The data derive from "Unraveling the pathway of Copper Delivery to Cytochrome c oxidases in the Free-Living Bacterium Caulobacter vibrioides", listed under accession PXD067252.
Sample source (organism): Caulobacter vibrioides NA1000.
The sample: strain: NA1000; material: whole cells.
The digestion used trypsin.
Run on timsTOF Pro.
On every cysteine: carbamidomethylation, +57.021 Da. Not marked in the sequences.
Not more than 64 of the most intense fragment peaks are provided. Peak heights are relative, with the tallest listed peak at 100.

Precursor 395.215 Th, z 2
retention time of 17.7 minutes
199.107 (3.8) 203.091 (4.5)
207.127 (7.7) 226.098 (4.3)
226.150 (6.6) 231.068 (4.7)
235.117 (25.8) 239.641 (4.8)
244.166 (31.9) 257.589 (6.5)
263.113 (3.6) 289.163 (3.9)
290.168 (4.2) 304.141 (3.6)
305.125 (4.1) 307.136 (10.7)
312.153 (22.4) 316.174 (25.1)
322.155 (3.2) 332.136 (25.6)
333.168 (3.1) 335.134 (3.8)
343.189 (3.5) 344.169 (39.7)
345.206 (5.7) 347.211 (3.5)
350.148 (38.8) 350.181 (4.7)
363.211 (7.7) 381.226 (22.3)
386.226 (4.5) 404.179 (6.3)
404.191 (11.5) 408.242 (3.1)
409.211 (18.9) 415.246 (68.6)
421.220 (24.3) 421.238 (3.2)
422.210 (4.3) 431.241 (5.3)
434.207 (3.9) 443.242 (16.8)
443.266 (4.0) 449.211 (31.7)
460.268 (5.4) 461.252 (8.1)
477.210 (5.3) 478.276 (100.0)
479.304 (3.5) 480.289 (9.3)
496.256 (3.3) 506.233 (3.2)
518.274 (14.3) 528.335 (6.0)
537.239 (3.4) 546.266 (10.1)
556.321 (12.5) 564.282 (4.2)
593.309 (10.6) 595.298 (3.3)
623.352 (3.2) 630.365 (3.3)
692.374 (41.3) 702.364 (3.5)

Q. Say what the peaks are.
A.
y2 +PK	244.166
y3 +H	381.226
y4 +P	478.276
y4²⁺	239.641
y5 +D	593.309
y6 +V	692.374
b3 +PVD	312.153
b4 +P	409.211
b5 +H	546.266
y3-H2O	363.211
y4-H2O	460.268
y4-NH3	461.252
a5	518.274
int(DPH)	350.148
int(VDPH)	449.211

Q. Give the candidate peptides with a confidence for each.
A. PVDPHPK (very strong)

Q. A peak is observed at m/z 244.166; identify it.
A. It is y2 at m/z 244.166: the last 2 residues (PK), charge 1+.

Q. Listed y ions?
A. y2, y3, y4, y5 and y6.

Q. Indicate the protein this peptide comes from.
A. DNA topoisomerase 4 subunit B (parE, O54479), residues 128 to 134.

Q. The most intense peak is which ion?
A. The identity of the m/z 478.276 peak is y4: the last 4 residues (PHPK), charge 1+.